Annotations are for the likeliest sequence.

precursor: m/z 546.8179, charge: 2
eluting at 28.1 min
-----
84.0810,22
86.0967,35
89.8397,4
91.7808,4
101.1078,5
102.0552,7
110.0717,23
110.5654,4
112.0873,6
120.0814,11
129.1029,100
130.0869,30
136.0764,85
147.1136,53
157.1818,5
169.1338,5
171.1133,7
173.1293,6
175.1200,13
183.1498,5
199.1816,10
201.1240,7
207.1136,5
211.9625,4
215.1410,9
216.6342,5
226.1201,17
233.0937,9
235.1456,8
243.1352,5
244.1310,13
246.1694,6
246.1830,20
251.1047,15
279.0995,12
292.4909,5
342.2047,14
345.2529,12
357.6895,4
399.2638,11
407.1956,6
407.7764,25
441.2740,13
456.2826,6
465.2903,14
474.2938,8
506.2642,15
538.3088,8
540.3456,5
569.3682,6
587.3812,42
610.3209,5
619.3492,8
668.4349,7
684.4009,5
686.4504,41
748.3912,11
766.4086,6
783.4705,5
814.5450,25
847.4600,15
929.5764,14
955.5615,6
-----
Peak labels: 147.1136 is y1, 246.1830 is y2, 345.2529 is y3, 474.2938 is y4, 587.3812 is y5, 686.4504 is y6, 814.5450 is y7, 407.7764 is y7²⁺, 929.5764 is y8, 465.2903 is y8²⁺, 279.0995 is b2, 407.1956 is b3, 506.2642 is b4, 619.3492 is b5, 748.3912 is b6, 847.4600 is b7, 129.1029 is y1-H2O, 130.0869 is y1-NH3, 456.2826 is y4-H2O, 569.3682 is y5-H2O, 668.4349 is y6-H2O, 399.2638 is y7-NH3²⁺, 251.1047 is a2, 538.3088 is p-NH3²⁺, 215.1410 is internal-LE-CO, 243.1352 is internal-LE, 244.1310 is internal-DK, 342.2047 is internal-VLE, 441.2740 is internal-VLEV, 84.0810 is immonium K-NH3, 86.0967 is immonium L/I, 101.1078 is immonium K, 102.0552 is immonium E, 136.0764 is immonium Y
Putative peptide: YDKVLEVVK, almost certain
PTMs: none; Chemical formula: C51H85N11O15; Theoretical neutral mass: 1091.6227 Da; Error: -1.3 ppm; Explained intensity: 78%; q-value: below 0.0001; Residues whose order the peaks leave open: none

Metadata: The specimen is from Prevotella intermedia ATCC 25611 = DSM 20706. Sample conditions: strain: ATCC 25611; medium: brain-heart infusion and tryptic soy broth with hemin, vitamin K and cysteine; time: 24 h growth. Digestion enzyme: trypsin. Spectra from Orbitrap Fusion Lumos.